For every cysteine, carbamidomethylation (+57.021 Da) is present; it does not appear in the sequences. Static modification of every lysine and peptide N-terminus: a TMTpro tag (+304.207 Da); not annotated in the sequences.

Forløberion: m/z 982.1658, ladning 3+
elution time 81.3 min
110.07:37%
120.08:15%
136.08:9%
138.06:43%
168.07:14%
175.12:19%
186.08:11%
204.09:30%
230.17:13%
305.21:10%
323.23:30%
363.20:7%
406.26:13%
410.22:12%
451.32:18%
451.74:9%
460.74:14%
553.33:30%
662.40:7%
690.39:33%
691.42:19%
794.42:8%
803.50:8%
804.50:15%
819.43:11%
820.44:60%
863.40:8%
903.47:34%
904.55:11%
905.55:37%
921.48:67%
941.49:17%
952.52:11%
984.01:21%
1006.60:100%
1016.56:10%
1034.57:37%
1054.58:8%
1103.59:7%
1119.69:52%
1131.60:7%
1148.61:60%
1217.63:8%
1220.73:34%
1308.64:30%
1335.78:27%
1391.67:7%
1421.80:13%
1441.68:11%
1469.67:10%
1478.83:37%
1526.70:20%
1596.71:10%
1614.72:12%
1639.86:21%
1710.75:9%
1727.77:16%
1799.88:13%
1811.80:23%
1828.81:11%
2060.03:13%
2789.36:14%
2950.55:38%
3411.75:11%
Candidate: TFHETLNCCGSNTLTTLTTTVLR
Confidence: probable
Not ruled out: none found
Modifications: only the fixed ones | Chemical formula: C118[13C]7H207N33[15N]2O42S2 | Mass error: +0.0 ppm | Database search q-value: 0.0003 | Precursor neutral mass: 2943.476 Da | Stretches of unproven order: L6-T15, L17-L22
Peak labels: 110.07 -> immonium H | 120.08 -> immonium F | 175.12 -> y(1)+ | 305.21 -> cleaved tag | 406.26 -> b(1)+ | 410.22 -> b(4)++ | 451.74 -> b(5)-H2O++ | 460.74 -> b(5)++ | 553.33 -> b(2)+ | 662.40 -> a(3)+ | 690.39 -> b(3)+ | 803.50 -> y(7)+ | 819.43 -> b(4)+ | 904.55 -> y(8)+

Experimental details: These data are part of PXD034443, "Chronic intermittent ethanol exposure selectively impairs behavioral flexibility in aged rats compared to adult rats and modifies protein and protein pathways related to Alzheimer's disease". The sample was obtained from Rattus norvegicus. The sample: material: hippocampus; time: young adult (8 weeks old at start); tmt mix: ethanol gavage and water gavage rats; fraction: 11. The proteins had been digested by trypsin. Instrument for these spectra: Q Exactive HF.